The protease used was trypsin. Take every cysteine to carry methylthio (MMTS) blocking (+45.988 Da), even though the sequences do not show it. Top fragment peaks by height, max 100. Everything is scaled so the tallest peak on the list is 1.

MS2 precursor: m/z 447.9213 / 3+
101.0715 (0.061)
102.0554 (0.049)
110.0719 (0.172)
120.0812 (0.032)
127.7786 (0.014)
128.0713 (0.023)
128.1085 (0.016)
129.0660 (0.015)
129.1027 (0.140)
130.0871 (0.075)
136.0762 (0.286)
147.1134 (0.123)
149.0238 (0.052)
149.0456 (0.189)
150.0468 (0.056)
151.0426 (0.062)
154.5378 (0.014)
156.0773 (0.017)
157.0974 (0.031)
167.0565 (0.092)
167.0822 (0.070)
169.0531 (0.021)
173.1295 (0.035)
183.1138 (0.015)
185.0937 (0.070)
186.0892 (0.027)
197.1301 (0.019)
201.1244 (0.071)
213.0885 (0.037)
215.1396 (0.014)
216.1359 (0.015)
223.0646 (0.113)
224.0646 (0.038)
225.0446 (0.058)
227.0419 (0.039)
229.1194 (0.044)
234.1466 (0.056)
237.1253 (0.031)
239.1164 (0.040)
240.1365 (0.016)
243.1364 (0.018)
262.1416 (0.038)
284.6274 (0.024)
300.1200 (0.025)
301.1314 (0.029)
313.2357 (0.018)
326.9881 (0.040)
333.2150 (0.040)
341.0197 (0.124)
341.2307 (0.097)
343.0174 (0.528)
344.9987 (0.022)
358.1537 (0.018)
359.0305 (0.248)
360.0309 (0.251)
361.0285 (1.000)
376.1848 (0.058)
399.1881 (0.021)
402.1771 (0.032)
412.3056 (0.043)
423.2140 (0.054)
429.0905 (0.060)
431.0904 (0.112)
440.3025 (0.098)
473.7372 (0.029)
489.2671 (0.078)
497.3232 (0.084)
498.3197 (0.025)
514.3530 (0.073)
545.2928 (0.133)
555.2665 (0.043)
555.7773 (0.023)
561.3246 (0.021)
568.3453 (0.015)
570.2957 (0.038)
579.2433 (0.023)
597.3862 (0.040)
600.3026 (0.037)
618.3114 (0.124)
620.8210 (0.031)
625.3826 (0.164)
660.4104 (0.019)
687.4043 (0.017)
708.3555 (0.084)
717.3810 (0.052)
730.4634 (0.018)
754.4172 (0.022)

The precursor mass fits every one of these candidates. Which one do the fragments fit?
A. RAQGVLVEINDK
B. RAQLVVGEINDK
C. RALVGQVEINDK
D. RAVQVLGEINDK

It's C: RALVGQVEINDK. Matched b and y ions: 7 for A, 6 for B, 10 for C and 5 for D.

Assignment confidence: 99%
Peak assignments:
101.0715	imm(Q)
102.0554	imm(E)
129.1027	y1-H2O
130.0871	y1-NH3
147.1134	y1
262.1416	y2
313.2357	a3
341.2307	b3
376.1848	y3
412.3056	a4
440.3025	b4
489.2671	y4
497.3232	b5
597.3862	a6
600.3026	y5-H2O
618.3114	y5
625.3826	b6
717.3810	y6